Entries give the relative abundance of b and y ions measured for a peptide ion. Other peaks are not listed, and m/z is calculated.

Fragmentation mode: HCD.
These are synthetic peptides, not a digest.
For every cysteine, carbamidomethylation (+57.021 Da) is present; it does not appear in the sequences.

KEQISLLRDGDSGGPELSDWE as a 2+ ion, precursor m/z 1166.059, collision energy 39
148.060 113 y1
258.145 476 b2
334.140 999 y2
386.203 547 b3
499.287 340 b4
586.320 211 b5
628.336 152 b11^2
699.404 172 b6
728.873 346 b14^2
777.400 223 b15^2
841.921 252 b16^2
968.589 223 b8
1083.616 351 b9
1255.664 709 b11

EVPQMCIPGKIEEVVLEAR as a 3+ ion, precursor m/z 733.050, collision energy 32
175.119 150 y1
229.118 197 b2
246.156 363 y2
375.199 73 y3
488.283 312 y4
587.351 428 y5
670.383 999 y12^2
686.420 280 y6
726.925 104 y13^2
806.940 88 y14^2
815.462 418 y7
872.460 660 y15^2
936.490 159 y16^2
944.505 619 y8
976.497 79 b17^2
985.016 457 y17^2
1057.589 386 y9
1253.638 321 b11
1339.758 744 y12

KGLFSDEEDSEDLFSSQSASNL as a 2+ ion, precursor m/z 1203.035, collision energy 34
132.102 102 y1
186.124 110 b2
246.145 714 y2
299.208 601 b3
333.177 375 y3
404.214 70 y4
446.276 999 b4
491.246 180 y5
533.308 471 b5
648.335 921 b6
676.778 529 b12^2
733.320 106 b13^2
777.378 622 b7
906.420 614 b8
1021.447 912 b9
1108.479 272 b10

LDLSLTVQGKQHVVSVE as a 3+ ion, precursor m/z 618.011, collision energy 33
148.060 848 y1
229.118 999 b2
247.129 313 y2
334.161 88 y3
342.202 171 b3
429.234 160 b4
433.229 63 y4
532.298 54 y5
555.799 50 y10^2
605.333 99 y11^2
655.857 118 y12^2
660.867 155 b12^2
669.357 69 y6
710.401 80 b13^2
712.399 147 y13^2
755.915 252 y14^2
759.936 50 b14^2
803.452 153 b15^2
812.457 147 y15^2
869.970 130 y16^2
925.510 68 y8
982.532 182 y9
1110.590 102 y10
1310.706 67 y12

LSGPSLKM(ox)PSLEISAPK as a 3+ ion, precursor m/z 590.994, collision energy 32
147.113 131 y1
201.123 579 b2
244.166 999 y2
258.145 42 b3
315.203 161 y3
355.198 75 b4
402.235 292 y4
442.230 129 b5
464.252 14 b9^2
471.269 147 y9^2
507.768 43 b10^2
515.319 261 y5
544.786 22 y10^2
555.314 84 b6
608.834 136 y11^2
644.361 417 y6
665.376 110 y12^2
683.409 77 b7
708.892 172 y13^2
757.445 498 y7
785.929 547 y15^2
829.445 652 y16^2
830.444 394 b8
844.477 125 y8
941.530 639 y9
1088.566 139 y10
1216.661 45 y11

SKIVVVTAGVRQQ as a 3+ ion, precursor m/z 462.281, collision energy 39
147.076 78 y1
216.134 199 b2
265.656 6 y4^2
275.135 42 y2
329.218 137 b3
329.685 7 y6^2
428.287 340 b4
431.236 205 y3
527.355 371 b5
530.305 206 y4
585.354 19 y11^2
587.326 999 y5
626.424 70 b6
658.363 548 y6
727.471 21 b7
759.411 333 y7
858.479 23 y8

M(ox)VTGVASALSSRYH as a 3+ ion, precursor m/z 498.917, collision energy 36
156.077 240 y1
238.124 9 y3^2
247.111 185 b2
281.640 12 y4^2
319.140 74 y2
325.156 67 y5^2
348.159 58 b3
381.698 111 y6^2
405.180 55 b4
417.217 44 y7^2
460.733 70 y8^2
475.241 50 y3
496.251 76 y9^2
504.249 60 b5
545.786 10 y10^2
562.273 225 y4
574.296 14 y11^2
575.286 35 b6
624.820 15 y12^2
649.305 999 y5
662.318 16 b7
670.337 31 b13^2
762.389 469 y6
833.426 279 y7
920.458 372 y8
991.496 322 y9
1090.564 20 y10
1147.585 21 y11